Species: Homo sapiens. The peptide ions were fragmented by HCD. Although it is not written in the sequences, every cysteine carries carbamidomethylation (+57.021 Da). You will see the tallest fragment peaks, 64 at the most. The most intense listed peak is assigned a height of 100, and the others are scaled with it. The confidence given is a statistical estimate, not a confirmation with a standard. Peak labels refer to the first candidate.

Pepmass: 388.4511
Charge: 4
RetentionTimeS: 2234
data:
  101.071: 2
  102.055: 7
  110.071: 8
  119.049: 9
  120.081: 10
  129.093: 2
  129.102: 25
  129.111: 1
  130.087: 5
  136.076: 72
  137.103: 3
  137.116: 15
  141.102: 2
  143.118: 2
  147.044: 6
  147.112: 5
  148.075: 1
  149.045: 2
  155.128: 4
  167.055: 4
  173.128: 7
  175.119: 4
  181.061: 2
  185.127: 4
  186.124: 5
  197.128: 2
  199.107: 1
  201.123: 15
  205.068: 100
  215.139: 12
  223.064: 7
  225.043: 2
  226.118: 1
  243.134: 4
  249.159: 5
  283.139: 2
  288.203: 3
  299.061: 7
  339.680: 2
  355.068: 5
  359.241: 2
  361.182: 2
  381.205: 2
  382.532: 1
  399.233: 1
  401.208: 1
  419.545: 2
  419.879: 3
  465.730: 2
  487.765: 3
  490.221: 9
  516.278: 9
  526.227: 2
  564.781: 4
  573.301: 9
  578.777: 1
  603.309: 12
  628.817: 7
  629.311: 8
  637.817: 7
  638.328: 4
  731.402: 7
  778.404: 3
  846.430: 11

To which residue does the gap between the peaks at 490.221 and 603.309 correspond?
The gap is 113.088, which matches leucine or isoleucine (L/I), residue mass 113.084.

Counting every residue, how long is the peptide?
It contains 13 residues.

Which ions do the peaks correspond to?
mz,ion
361.182,y3 +RAD
490.221,y4 +E
603.309,y5 +L
731.402,y6 +K
846.430,y7 +D
487.765,y8(2+) +K
516.278,y9(2+) +G
573.301,y10(2+) +N
382.532,y10(3+)
637.817,y11(2+) +E
564.781,y10-NH3(2+)
628.817,y11-H2O(2+)
629.311,y11-NH3(2+)
465.730,b8-H2O(2+)
249.159,a2
399.233,internal-LER
102.055,immonium E
136.076,immonium Y

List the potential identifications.
YLENGKDKLERAD, firm

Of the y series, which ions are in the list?
y3, y4, y5, y6, y7, y8, y9, y10 and y11.